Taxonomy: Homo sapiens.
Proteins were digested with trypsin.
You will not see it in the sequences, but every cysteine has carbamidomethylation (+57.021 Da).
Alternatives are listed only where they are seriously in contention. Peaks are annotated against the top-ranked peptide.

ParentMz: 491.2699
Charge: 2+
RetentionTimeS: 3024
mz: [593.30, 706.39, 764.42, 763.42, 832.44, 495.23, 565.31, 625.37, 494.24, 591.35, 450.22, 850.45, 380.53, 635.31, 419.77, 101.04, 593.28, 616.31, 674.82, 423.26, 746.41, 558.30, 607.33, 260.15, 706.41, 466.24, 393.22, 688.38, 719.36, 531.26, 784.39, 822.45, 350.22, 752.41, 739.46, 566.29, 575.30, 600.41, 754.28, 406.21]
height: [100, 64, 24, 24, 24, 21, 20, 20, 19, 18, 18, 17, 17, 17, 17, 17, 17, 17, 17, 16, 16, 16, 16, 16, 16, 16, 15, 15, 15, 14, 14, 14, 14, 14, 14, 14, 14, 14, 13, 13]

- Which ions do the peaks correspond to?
    625.37 y6
  494.24 b5
  593.30 b6
  706.39 b7
  763.42 b8
  850.45 b9
  575.30 b6-H2O
  688.38 b7-H2O
  832.44 b9-H2O
  466.24 a5
  565.31 a6
  822.45 a9

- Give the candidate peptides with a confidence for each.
  DGALHVIGSL 99%